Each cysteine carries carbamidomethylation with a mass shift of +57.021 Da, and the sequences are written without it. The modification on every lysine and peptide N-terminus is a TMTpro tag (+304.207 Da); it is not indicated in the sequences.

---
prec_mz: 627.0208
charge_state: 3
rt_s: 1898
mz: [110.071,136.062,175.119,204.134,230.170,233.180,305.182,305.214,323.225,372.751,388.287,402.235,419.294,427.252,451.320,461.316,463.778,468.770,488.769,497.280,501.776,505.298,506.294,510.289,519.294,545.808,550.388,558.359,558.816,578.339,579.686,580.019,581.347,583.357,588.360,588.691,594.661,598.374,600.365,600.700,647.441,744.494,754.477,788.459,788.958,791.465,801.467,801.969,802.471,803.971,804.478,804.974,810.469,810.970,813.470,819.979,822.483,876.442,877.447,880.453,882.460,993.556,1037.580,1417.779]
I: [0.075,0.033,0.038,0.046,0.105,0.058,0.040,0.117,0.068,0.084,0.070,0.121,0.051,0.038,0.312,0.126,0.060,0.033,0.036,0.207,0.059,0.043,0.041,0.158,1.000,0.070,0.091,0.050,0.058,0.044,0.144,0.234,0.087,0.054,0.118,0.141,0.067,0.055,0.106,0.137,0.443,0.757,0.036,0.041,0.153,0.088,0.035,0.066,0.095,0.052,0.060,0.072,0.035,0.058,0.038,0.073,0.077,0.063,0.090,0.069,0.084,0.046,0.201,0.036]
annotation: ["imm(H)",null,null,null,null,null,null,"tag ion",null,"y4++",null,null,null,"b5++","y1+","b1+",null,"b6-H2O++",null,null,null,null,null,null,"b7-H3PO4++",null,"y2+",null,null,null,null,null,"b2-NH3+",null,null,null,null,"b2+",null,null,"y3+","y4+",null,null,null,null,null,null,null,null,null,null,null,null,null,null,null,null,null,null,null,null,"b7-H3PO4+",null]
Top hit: RHPTGTT(+79.97)PPVK
Reliability: 0.55
Not ruled out: RHPTGT(+79.97)TPPVK [0.35]; RHPT(+79.97)GTTPPVK [0.05]
Measured neutral mass: 1878.041 Da

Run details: Sample from Homo sapiens. Experimental condition: strain: HEC-50B; material: cells; time: 12 days culture; extract: phosphopeptides (Fe-NTA enrichment); mixed conditions: wild type and MAPK14 knockout, 2D monolayer and 3D spheroid; fraction: 4. The proteins had been digested by trypsin. Acquired on Orbitrap Exploris 480 with HCD.